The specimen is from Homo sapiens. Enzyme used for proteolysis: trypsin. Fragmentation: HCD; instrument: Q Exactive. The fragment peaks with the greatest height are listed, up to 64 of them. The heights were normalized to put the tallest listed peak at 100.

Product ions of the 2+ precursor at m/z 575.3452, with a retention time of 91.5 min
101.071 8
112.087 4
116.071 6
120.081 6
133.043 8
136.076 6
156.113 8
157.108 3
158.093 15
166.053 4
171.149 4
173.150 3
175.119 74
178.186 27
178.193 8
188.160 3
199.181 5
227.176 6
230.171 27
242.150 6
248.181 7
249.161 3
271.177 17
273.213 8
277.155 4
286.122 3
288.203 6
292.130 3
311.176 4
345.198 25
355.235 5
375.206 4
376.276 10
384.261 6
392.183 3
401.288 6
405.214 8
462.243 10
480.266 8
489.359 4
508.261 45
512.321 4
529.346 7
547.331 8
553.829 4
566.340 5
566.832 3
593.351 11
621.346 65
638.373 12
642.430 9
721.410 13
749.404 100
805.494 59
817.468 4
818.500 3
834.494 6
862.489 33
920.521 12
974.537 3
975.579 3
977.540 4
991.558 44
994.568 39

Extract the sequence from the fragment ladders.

Precursor neutral mass is 1148.676 Da (m/z 575.3452, charge state 2+).

y ions read from the C-terminal end; the starting point is water plus a proton (19.018):
y1 175.119: +156.101 = R
y2 288.203: +113.084 = L/I
y3 401.288: +113.085 = L/I
y4 529.346: +128.058 = Q
y5 642.430: +113.084 = L/I
y6 805.494: +163.064 = Y
The last y ion falls 344.19 short of MH+, which corresponds to D with the terminal +229.16

b-ion series, N-terminus onward, starting at 1.007 (a proton):
b1 345.198: +344.191 = D with the terminal +229.16
b2 508.261: +163.063 = Y
b3 621.346: +113.085 = L/I
b4 749.404: +128.058 = Q
b5 862.489: +113.085 = L/I
b6 975.579: +113.090 = L/I
Subtracting water and the last b ion from MH+: 156.09 = R

The assignment is (+229.16)-DYLQLLR, and calculation gives its mass as 1148.676 Da. The masses do not tell L from I, so that choice is not read from the ladders.

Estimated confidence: confident
What each peak is: b4 at 749.404; y1 at 175.119; b3 at 621.346; y6 at 805.494; b2 at 508.261; b5 at 862.489; cleaved tag at 230.171; b1 at 345.198; y2-NH3 at 271.177; y1-NH3 at 158.093; a4 at 721.410; a3 at 593.351; y5 at 642.430; imm Q at 101.071; int. YLQ at 405.214; a2 at 480.266; y4 at 529.346; imm Y at 136.076; y3-NH3 at 384.261; int. LQ at 242.150; a5 at 834.494; y2 at 288.203; y3 at 401.288; int. LL at 227.176; int. LQL at 355.235; p-H2O++ at 566.340; int. LL-CO at 199.181; imm R-NH3 at 112.087; y4-NH3 at 512.321; int. YL at 277.155; int. YL-CO at 249.161; b6 at 975.579; y1-H2O at 157.108; p-NH3++ at 566.832